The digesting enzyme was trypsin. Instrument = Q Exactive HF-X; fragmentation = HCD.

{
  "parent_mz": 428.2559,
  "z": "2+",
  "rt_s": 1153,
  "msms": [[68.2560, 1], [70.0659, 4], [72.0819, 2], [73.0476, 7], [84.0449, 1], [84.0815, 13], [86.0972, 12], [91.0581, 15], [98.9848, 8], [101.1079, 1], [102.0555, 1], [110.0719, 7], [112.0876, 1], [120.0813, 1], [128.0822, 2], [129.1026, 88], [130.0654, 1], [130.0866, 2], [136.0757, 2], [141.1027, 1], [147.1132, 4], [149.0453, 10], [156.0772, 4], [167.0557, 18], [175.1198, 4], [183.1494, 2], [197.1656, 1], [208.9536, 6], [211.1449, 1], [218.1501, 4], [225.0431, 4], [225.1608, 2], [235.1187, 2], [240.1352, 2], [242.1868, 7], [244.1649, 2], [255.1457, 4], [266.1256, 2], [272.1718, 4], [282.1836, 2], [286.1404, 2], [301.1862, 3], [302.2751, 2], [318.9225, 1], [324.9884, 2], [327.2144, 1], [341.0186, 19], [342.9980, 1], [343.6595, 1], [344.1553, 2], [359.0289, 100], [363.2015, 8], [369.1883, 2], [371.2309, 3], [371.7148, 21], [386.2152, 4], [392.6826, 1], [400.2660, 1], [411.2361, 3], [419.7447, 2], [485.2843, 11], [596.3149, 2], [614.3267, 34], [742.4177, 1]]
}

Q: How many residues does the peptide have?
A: Residues: 7.

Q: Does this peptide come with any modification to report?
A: No, none.

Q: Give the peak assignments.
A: 70.0659 (immonium P), 72.0819 (immonium V), 84.0449 (immonium E-H2O), 84.0815 (immonium K-NH3), 86.0972 (immonium L/I), 101.1079 (immonium K), 102.0555 (immonium E), 112.0876 (immonium R-NH3), 175.1198 (y1), 225.1608 (b2-NH3), 242.1868 (b2), 255.1457 (y2-NH3), 272.1718 (y2), 363.2015 (y6-NH3^2), 369.1883 (y3-NH3), 371.2309 (b3), 371.7148 (y6^2), 386.2152 (y3), 419.7447 (precursor-NH3^2), 485.2843 (y4), 596.3149 (y5-H2O), 614.3267 (y5), 742.4177 (y6)

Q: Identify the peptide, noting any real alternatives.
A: LKEVNPR, 0.99